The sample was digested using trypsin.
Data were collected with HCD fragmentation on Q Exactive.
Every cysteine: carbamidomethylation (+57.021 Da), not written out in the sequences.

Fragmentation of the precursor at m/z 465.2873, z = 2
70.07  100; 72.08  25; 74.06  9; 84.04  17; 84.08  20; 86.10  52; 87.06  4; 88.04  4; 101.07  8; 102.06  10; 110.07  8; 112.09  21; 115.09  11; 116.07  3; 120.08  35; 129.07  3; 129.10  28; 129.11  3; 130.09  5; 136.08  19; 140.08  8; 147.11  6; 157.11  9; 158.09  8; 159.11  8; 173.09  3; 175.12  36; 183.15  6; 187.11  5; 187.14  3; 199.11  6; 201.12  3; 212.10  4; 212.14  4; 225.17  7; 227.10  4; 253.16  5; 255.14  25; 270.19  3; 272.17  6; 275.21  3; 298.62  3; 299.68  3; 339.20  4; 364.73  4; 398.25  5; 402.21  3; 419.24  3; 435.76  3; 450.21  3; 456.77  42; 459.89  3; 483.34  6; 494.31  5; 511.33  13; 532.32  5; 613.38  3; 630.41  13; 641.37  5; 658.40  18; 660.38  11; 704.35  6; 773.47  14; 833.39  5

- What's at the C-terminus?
  That is arginine (R).

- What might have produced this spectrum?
  RIQLMLR
How sure: 0.99

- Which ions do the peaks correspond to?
  Imm-L/I (86.10), parent-NH3++ (456.77), y1+ (175.12), Imm-R-NH3 (112.09), Imm-Q-NH3 (84.04), y6+ (773.47), b4+ (511.33), y5+ (660.38), y1-H2O+ (157.11), Imm-Q (101.07), y1-NH3+ (158.09), a4+ (483.34), y4+ (532.32), b3+ (398.25), b2-NH3+ (253.16), b4-NH3+ (494.31), y3-NH3+ (402.21), y3+ (419.24), a1+ (129.11), b2+ (270.19)

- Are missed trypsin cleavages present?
  The number of missed sites is 1: after R1.

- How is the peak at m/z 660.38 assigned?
  Assignment for m/z 660.38: y5+, i.e. the last 5 residues (QLMLR), charge 1+.